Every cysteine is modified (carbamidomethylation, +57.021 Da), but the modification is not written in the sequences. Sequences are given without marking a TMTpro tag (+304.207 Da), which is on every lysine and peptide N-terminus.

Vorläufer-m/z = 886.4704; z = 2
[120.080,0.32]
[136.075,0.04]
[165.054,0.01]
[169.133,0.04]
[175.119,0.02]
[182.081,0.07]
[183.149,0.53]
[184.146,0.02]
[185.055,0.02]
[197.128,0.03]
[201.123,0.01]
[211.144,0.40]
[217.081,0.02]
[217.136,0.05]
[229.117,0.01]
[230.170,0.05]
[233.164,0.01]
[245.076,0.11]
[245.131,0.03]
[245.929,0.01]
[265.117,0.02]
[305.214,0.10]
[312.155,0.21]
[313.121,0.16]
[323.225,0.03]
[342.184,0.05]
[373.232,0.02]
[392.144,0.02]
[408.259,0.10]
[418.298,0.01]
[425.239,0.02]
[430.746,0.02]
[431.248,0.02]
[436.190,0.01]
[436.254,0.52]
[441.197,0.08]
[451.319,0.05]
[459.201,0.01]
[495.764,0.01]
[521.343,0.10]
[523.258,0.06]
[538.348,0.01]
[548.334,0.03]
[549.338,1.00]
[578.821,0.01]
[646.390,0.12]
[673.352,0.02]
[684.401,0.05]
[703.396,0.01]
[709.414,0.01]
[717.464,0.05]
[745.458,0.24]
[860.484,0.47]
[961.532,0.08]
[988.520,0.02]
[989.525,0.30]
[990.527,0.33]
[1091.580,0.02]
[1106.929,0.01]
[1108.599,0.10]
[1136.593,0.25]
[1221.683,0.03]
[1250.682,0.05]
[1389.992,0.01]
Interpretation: MLPVDEFLPIMY
Estimated confidence: secure
Alternative assignments: none
Mods: only the fixed ones | Theoretical neutral mass: 1770.9261 Da | Share of listed intensity explained: 90% | Protein: Procollagen galactosyltransferase 2 (Colgalt2, Q6NVG7) | Protein's organism: Mus musculus | Neutral mass: 1770.926 Da | Peptide ends: one end was not made by the enzyme
Assignments:
182.08 → y1
313.12 → y2
523.26 → y4
436.25 → b1
549.34 → b2
646.39 → b3
745.46 → b4
860.48 → b5
989.53 → b6
1136.59 → b7
408.26 → a1
521.34 → a2
717.46 → a4
961.53 → a6
1108.60 → a7
169.13 → PV-CO internal
183.15 → LP-CO internal
197.13 → PV internal
211.14 → LP internal
217.08 → DE-CO internal
217.14 → IM-CO internal
245.08 → DE internal
245.13 → IM internal
312.16 → PVD internal
342.18 → PIM internal
392.14 → DEF internal
425.24 → LPVD internal
441.20 → PVDE internal
120.08 → immonium F
136.08 → immonium Y
305.21 → intact tag
990.53 → b6 iso1

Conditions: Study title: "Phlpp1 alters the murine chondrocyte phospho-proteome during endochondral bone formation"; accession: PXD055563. The material is from Mus musculus. Experimental condition: material: chondrocytes; extract: total protein (unenriched); fraction: 11. The proteins were cleaved with trypsin. MS/MS acquired on Orbitrap Fusion Lumos.